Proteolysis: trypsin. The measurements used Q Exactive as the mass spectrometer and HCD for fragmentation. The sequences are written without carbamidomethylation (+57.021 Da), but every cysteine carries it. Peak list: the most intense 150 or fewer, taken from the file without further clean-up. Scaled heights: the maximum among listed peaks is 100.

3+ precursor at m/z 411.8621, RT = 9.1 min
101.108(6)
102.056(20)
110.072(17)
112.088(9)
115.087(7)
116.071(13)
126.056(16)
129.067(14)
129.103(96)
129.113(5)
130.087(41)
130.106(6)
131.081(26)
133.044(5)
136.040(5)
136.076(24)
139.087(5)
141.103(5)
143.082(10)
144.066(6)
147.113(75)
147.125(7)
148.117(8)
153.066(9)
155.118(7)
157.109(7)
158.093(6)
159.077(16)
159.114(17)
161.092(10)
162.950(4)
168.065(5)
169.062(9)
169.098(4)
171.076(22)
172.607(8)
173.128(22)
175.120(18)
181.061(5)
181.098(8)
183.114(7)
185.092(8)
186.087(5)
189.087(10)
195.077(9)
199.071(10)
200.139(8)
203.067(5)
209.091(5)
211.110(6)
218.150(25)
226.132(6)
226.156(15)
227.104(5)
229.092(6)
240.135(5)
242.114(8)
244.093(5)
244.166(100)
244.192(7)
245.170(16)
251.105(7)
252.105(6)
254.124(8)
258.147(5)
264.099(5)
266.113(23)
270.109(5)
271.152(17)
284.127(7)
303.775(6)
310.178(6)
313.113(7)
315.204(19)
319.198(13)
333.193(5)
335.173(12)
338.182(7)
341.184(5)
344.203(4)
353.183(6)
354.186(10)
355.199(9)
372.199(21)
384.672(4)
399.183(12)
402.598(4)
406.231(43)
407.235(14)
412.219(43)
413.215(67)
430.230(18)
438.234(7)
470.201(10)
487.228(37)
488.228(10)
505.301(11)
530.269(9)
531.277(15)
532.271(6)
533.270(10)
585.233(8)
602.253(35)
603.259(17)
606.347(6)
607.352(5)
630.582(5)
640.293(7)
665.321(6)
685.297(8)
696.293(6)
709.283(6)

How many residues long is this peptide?
It has 11 residues.

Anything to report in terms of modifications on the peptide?
No, none.

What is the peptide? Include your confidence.
RNTDDTTGEPK, probability 99%

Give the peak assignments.
101.108,imm. K
102.056,imm. E
112.088,imm. R-NH3
129.103,y1-H2O
129.113,a1
130.087,y1-NH3
130.106,y1-H2O M+1
147.113,y1
148.117,y1 M+1
226.156,y2-H2O
244.166,y2
245.170,y2 M+1
254.124,b2-NH3
266.113,internal GEP-H2O
271.152,b2
284.127,internal GEP
344.203,a3
354.186,b3-H2O
355.199,y3-H2O
372.199,b3
412.219,y4-H2O
430.230,y4
470.201,b4-NH3
487.228,b4
488.228,b4 M+1
531.277,y5
585.233,b5-NH3
602.253,b5
603.259,b5 M+1
685.297,b6-H2O

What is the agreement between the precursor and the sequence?
Error in ppm: +0.9 (calculated m/z 411.8617).